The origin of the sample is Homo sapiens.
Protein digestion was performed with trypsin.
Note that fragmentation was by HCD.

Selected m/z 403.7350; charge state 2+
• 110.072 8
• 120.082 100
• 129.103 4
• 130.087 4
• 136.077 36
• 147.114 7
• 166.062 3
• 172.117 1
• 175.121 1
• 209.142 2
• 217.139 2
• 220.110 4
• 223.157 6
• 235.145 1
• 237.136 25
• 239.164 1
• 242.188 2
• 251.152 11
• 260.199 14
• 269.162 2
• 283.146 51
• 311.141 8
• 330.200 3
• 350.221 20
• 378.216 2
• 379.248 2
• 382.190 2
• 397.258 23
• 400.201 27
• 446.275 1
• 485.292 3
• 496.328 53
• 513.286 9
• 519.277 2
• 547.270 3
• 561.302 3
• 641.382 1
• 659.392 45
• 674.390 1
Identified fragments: 147.114: y1 +K, 260.199: y2 +I, 397.258: y3 +H, 496.328: y4 +V, 659.392: y5 +Y, 330.200: y5++, 311.141: b2 +FY, 547.270: b4 +VH, 129.103: y1-H2O, 130.087: y1-NH3, 242.188: y2-H2O, 379.248: y3-H2O, 283.146: a2, 519.277: a4, 209.142: VH-CO internal, 223.157: HI-CO internal, 237.136: VH internal, 251.152: HI internal, 350.221: VHI internal, 400.201: YVH internal, 513.286: YVHI internal, 110.072: imm. H, 120.082: imm. F, 136.077: imm. Y
Suggested sequence: FYVHIK, probability 0.90 or FYVHLK, probability 0.10
Leucine and isoleucine cannot be told apart here.
Mods: none
Molecular formula: C41H59N9O8
Calculated mass: 805.4487 Da
Explained intensity: 94%
Backbone bonds with an ion: 5 of 5
Precursor neutral mass: 805.455 Da
Order not shown by the fragments: none